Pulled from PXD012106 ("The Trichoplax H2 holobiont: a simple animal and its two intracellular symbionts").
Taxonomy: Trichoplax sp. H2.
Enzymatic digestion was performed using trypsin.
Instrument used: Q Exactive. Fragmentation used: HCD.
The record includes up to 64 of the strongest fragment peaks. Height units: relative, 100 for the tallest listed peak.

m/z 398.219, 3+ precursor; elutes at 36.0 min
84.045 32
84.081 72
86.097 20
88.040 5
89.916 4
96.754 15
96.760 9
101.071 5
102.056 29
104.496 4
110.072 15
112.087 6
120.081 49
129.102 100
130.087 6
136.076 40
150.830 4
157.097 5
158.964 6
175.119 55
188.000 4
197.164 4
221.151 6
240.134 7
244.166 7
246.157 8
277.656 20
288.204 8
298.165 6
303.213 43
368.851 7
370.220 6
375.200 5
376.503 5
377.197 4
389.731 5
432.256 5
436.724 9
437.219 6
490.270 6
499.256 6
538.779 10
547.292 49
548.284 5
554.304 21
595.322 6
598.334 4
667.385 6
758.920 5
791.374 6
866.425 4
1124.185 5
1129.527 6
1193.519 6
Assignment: VNRVEYEKR
Match probability: 99%
Runners-up: none
Calculated monoisotopic mass: 1191.6360 Da; Backbone bonds with an ion: 7 of 8; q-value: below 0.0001; From protein: Nudix hydrolase domain-containing protein (TRIADDRAFT_59074, B3S4G3); Residues whose order the peaks leave open: V4-E5
Interpreted peaks: 175.12 [y1+]; 303.21 [y2+]; 432.26 [y3+]; 595.32 [y4+]; 298.17 [y4++]; 490.27 [y7++]; 547.29 [y8++]; 370.22 [b3+]; 598.33 [b5+]; 538.78 [y8-NH3++]; 548.28 [internal RVEY]; 84.05 [imm E-H2O]; 84.08 [imm K-NH3]; 102.06 [imm E]; 112.09 [imm R-NH3]; 136.08 [imm Y]